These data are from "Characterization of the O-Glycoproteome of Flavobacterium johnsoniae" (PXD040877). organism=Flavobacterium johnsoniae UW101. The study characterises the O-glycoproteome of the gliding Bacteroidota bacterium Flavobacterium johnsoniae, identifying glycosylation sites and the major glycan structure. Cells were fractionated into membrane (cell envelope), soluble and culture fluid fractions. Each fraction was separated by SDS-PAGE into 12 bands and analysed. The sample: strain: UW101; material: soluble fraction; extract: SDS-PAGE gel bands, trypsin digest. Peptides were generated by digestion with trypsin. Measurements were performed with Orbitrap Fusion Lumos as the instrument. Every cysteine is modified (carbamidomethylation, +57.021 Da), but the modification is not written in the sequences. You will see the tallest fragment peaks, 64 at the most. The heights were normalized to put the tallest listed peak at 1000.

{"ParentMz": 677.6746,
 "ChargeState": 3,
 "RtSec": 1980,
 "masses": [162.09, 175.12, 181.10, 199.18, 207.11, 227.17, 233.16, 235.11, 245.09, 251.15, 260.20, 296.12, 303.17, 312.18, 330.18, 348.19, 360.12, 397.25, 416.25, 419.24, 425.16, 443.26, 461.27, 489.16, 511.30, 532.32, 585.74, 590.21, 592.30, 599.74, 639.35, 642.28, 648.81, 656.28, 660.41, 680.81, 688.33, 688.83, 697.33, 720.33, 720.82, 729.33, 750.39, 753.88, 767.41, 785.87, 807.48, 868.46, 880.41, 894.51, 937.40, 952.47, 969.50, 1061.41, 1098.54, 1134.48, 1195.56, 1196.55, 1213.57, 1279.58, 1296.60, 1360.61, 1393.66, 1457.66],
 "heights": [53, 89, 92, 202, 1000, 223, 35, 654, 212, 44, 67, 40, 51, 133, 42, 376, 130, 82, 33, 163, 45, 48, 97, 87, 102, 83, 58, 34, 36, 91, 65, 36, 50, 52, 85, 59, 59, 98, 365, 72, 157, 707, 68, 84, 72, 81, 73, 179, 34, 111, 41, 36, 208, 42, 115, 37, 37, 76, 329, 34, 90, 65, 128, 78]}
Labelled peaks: 260.20: y2 +LK; 397.25: y3 +H; 511.30: y4 +N; 639.35: y5 +Q; 767.41: y6 +Q; 868.46: y7 +T; 969.50: y8 +T; 1098.54: y9 +E; 1213.57: y10 +D; 1360.61: y11 +M(ox); 680.81: y11^2; 1457.66: y12 +P; 729.33: y12^2; 785.87: y13^2 +L; 235.11: b2 +SF; 348.19: b3 +I; 461.27: b4 +L; 750.39: y6-NH3; 952.47: y8-NH3; 1195.56: y10-H2O; 1196.55: y10-NH3; 1296.60: y11-CH4SO; 648.81: y11-CH4SO^2; 1393.66: y12-CH4SO; 697.33: y12-CH4SO^2; 720.33: y12-H2O^2; 720.82: y12-NH3^2; 753.88: y13-CH4SO^2; 330.18: b3-H2O; 443.26: b4-H2O; 207.11: a2; 199.18: int IL-CO; 227.17: int IL; 245.09: int PM(ox); 251.15: int HL; 360.12: int PM(ox)D; 489.16: int PM(ox)DE; 590.21: int PM(ox)DET
Best hit: SFILLPM(ox)DETTQQNHLK [0.99]
PTMs: oxidation on M7; Formula: C89H143N23O29S; Calculated monoisotopic mass: 2030.0143 Da; Precursor error: -6.1 ppm; Matched intensity: 79%; Cleavages seen: 14 of 16; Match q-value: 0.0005; Observed mass: 2030.002 Da